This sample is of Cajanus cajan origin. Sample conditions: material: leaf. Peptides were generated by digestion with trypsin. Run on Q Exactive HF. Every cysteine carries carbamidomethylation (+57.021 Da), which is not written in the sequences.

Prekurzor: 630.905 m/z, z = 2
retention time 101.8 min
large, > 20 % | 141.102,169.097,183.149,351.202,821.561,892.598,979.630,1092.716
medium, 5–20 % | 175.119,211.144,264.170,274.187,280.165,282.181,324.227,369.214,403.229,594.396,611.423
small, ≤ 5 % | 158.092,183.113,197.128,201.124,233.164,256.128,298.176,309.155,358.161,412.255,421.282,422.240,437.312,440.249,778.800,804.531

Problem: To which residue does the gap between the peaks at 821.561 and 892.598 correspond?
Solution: Observed 71.037, residue mass 71.037, matched to alanine (A).

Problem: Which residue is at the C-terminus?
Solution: It is arginine (R).

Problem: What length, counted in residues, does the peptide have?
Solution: 12 residues long.

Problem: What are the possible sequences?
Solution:
  APISAPLPLLLR (prob. 0.99)

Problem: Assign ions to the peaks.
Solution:
| m/z | ion |
|---|---|
| 141.102 | a2 |
| 158.092 | y1-NH3 |
| 169.097 | b2 |
| 175.119 | y1 |
| 183.113 | internal IS-H2O |
| 183.149 | internal PI-CO |
| 201.124 | internal IS |
| 211.144 | internal PI |
| 256.128 | internal SAP |
| 264.170 | b3-H2O |
| 280.165 | internal PIS-H2O |
| 282.181 | b3 |
| 298.176 | internal PIS |
| 324.227 | internal LPL |
| 351.202 | b4-H2O |
| 369.214 | b4 |
| 412.255 | a5 |
| 421.282 | internal PLPL |
| 422.240 | b5-H2O |
| 437.312 | internal LPLL |
| 440.249 | b5 |
| 594.396 | y5-NH3 |
| 611.423 | y5 |
| 804.531 | y7-NH3 |
| 821.561 | y7 |
| 892.598 | y8 |
| 979.630 | y9 |
| 1092.716 | y10 |

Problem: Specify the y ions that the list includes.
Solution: y1, y5, y7, y8, y9 and y10.

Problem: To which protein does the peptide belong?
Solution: Uncharacterized protein C18orf8 (KK1_009855, A0A151TU75), residues 300 to 311.

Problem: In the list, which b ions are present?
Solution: b2, b3, b4 and b5.

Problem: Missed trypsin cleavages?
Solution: Missed cleavages: none.